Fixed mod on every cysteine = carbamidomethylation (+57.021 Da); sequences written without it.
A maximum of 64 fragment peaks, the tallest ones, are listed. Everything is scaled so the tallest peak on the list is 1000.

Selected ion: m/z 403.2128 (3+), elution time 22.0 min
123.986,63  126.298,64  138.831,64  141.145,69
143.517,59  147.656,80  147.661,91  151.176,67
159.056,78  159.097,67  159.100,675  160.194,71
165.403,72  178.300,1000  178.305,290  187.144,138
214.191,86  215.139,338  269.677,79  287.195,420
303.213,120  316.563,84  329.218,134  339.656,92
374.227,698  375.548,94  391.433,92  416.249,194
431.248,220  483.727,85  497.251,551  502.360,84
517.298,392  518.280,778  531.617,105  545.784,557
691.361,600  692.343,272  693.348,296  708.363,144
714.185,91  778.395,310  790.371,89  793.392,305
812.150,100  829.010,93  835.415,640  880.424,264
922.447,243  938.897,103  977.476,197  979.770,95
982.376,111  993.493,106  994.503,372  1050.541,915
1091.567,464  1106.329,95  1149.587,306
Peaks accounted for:
m/z 303.213: y2
m/z 708.363: y7
m/z 993.493: y10
m/z 159.100: z1
m/z 287.195: z2
m/z 374.227: z3
m/z 431.248: z4
m/z 518.280: z5
m/z 692.343: z7
m/z 793.392: z8
m/z 880.424: z9
m/z 977.476: z10
m/z 545.784: z11++
m/z 329.218: c3
m/z 416.249: c4
m/z 517.298: c5
m/z 691.361: c7
m/z 778.395: c8
m/z 835.415: c9
m/z 922.447: c10
m/z 1050.541: c11
m/z 693.348: z7+H
m/z 1091.567: z11+H
Best match: TLPSTSSSGSKR [confident]
Modified residues: none; Theoretical neutral mass: 1206.6204 Da; Share of listed intensity explained: 62%; Bond coverage: 10 of 11; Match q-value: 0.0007; Species: Homo sapiens; Neutral mass: 1206.617 Da

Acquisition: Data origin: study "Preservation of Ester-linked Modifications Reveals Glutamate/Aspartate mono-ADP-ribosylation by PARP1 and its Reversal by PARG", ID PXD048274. organism=Homo sapiens. The sample: strain: U2OS; material: cells; genotype: HPF1 knockout; treatment: hydrogen peroxide; dose: 2 mM; time: 10 min; extract: whole cell lysate, mono-ADP-ribose peptide enrichment. Protein digestion was performed with trypsin. Mass spectrometer: Orbitrap Fusion Lumos. Fragmentation method: ETD.